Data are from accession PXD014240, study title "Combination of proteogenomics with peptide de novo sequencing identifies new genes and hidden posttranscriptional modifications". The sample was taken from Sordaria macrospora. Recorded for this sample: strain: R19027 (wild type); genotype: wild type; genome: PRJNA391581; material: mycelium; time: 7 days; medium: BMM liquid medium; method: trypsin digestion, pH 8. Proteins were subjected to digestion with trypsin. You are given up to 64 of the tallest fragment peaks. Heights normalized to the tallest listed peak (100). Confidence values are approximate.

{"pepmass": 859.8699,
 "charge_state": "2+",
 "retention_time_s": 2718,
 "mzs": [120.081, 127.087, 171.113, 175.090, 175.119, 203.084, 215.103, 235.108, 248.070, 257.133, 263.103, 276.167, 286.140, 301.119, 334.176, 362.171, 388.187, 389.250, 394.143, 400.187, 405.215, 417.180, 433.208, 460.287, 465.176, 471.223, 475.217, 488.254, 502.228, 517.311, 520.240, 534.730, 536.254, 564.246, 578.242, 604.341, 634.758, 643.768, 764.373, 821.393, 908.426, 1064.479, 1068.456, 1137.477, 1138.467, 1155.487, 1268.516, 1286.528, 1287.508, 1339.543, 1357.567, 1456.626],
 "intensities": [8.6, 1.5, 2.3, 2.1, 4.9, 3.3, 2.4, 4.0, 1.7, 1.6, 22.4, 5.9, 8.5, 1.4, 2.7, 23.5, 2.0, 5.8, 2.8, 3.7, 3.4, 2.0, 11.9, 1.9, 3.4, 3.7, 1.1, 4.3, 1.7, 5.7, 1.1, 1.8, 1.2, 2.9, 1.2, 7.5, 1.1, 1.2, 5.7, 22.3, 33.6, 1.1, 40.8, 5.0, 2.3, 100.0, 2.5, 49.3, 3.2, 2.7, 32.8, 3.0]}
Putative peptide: FDVAMSC(cam)SGC(cam)SGALTR (99%)
Chemical formula: C68H111N21O25S3 | Explained intensity: 93% | Bond coverage: 14 of 15 | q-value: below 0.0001 | Organism: Sordaria macrospora
Labelled peaks:
ion	m/z
y1	175.119
y2	276.167
y3	389.250
y4	460.287
y5	517.311
y6	604.341
y7	764.373
y8	821.393
y9	908.426
y10	1068.456
y10++	534.730
y11	1155.487
y11++	578.242
y12	1286.528
y12++	643.768
y13	1357.567
y14	1456.626
b2	263.103
b3	362.171
b4	433.208
b5	564.246
y11-H2O	1137.477
y11-NH3	1138.467
y12-H2O	1268.516
y12-H2O++	634.758
y13-H2O	1339.543
a2	235.108
a3	334.176
a4	405.215
a5	536.254
int(VA)	171.113
int(AM-CO)	175.090
int(AM)	203.084
int(DV)	215.103
int(SC(cam))	248.070
int(DVA)	286.140
int(DVAM)	417.180
imm F	120.081